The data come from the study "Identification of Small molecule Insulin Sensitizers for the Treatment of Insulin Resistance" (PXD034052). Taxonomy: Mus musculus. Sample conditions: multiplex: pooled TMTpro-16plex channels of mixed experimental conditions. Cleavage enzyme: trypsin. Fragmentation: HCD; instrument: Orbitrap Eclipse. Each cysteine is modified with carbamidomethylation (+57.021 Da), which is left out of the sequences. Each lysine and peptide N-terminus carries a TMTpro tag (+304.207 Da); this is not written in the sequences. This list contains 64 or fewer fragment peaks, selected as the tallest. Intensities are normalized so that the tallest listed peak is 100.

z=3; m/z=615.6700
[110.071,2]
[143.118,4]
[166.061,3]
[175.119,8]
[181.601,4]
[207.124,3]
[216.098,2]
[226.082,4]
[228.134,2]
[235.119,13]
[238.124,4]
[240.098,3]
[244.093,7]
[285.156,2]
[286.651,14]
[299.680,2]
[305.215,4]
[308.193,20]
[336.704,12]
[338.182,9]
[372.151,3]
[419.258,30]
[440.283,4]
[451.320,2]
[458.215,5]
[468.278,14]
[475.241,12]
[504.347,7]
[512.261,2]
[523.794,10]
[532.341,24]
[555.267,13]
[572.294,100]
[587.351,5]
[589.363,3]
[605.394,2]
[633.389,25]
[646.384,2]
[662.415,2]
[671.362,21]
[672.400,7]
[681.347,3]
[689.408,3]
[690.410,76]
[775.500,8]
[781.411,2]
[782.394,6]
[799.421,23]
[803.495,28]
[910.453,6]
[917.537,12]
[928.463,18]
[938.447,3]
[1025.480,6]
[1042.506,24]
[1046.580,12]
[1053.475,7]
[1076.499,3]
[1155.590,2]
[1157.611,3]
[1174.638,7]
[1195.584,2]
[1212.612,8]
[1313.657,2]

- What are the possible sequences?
  NLTGLNEQVPHYR
Conf.: near certain
Other contenders: none found

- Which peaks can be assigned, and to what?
  * 110.071 = imm. H
* 175.119 = y1
* 207.124 = int. PH-CO
* 216.098 = int. NE-CO
* 226.082 = int. NE-H2O
* 228.134 = int. LN
* 235.119 = int. PH
* 238.124 = y3++
* 244.093 = int. NE
* 285.156 = int. GLN
* 286.651 = y4++
* 305.215 = intact tag
* 338.182 = y2
* 372.151 = int. NEQ
* 419.258 = b1
* 458.215 = y3-NH3
* 475.241 = y3
* 504.347 = a2
* 532.341 = b2
* 555.267 = y4-NH3
* 572.294 = y4
* 605.394 = a3
* 633.389 = b3
* 662.415 = a4
* 671.362 = y5
* 672.400 = b4-H2O
* 690.410 = b4
* 775.500 = a5
* 782.394 = y6-NH3
* 799.421 = y6
* 803.495 = b5
* 910.453 = y7-H2O
* 917.537 = b6
* 928.463 = y7
* 1025.480 = y8-NH3
* 1042.506 = y8
* 1046.580 = b7
* 1155.590 = y9
* 1157.611 = b8-NH3
* 1174.638 = b8
* 1195.584 = y10-NH3
* 1212.612 = y10
* 1313.657 = y11